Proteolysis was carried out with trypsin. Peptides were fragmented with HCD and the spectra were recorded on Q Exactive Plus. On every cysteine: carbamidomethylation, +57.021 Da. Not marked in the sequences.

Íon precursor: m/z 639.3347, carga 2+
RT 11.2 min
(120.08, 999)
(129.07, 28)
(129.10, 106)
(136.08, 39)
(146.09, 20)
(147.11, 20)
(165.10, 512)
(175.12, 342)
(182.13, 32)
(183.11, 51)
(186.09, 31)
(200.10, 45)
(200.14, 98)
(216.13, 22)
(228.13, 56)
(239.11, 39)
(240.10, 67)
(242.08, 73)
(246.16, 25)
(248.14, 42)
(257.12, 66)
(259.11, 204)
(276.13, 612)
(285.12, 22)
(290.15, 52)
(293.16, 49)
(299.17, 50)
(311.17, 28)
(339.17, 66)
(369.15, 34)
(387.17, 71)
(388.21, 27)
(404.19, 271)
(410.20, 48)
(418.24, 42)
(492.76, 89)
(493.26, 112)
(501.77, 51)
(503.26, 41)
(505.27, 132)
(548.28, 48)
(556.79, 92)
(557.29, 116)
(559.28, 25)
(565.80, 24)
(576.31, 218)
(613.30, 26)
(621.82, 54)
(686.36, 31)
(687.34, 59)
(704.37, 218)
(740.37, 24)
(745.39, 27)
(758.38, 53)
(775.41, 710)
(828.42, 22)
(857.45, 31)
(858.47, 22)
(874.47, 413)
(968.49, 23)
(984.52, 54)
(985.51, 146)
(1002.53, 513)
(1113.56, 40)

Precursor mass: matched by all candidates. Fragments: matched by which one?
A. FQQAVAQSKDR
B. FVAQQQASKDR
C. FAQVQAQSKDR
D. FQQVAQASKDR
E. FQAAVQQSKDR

D, that is, FQQVAQASKDR. The matched b and y ions number 11 for A, 7 for B, 6 for C, 15 for D and 8 for E.

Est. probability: 99%
Labelled peaks: 175.12 [y1] | 290.15 [y2] | 418.24 [y3] | 505.27 [y4] | 576.31 [y5] | 704.37 [y6] | 775.41 [y7] | 388.21 [y7^2+] | 874.47 [y8] | 1002.53 [y9] | 501.77 [y9^2+] | 565.80 [y10^2+] | 276.13 [b2] | 404.19 [b3] | 503.26 [b4] | 559.28 [y5-17] | 686.36 [y6-18] | 687.34 [y6-17] | 758.38 [y7-17] | 857.45 [y8-17] | 984.52 [y9-18] | 985.51 [y9-17] | 492.76 [y9-18^2+] | 493.26 [y9-17^2+] | 1113.56 [y10-17] | 556.79 [y10-18^2+] | 557.29 [y10-17^2+] | 259.11 [b2-17] | 387.17 [b3-17] | 248.14 [a2] | 200.10 [int. AQ] | 200.14 [int. QV-28] | 216.13 [int. SK] | 228.13 [int. QV] | 257.12 [int. QQ] | 299.17 [int. QVA] | 120.08 [imm(F)]